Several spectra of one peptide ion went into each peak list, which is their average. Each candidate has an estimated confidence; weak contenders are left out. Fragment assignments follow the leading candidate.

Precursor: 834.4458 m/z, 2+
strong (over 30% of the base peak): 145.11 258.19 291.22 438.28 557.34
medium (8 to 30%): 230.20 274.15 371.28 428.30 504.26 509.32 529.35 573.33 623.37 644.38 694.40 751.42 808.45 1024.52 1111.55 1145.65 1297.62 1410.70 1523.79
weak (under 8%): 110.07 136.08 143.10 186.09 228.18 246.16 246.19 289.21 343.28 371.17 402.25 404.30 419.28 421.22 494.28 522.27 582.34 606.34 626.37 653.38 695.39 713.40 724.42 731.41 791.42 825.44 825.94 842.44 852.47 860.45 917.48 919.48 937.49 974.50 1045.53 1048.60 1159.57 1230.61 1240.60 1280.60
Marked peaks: 291.22 y1; 438.28 y2; 509.32 y3; 623.37 y4; 694.40 y5; 751.42 y6; 808.45 y7; 937.49 y8; 1024.52 y9; 1111.55 y10; 1240.60 y11; 1297.62 y12; 1410.70 y13; 258.19 b1; 371.28 b2; 428.30 b3; 557.34 b4; 644.38 b5; 731.41 b6; 860.45 b7; 917.48 b8; 974.50 b9; 1045.53 b10; 1159.57 b11; 1230.61 b12; 606.34 y4-NH3; 791.42 y7-NH3; 919.48 y8-H2O; 1280.60 y12-NH3; 626.37 b5-H2O; 713.40 b6-H2O; 842.44 b7-H2O; 230.20 a1; 343.28 a2; 529.35 a4; 825.44 precursor-H2O^2+; 825.94 precursor-NH3^2+; 186.09 internal-AN; 145.11 cleaved tag
Peptide: [iTRAQ4plex]-LLGESSEGGANAFK[iTRAQ4plex]
Certainty: 99%
Molecular formula: C67[13C]6H118N18[15N]2O24; Monoisotopic mass: 1666.8770 Da; Explained intensity: 82%; Bond coverage: 13 of 13; Order taken from the database: none

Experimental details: This sample is of Plasmodium falciparum origin. How were the ions fragmented? By HCD.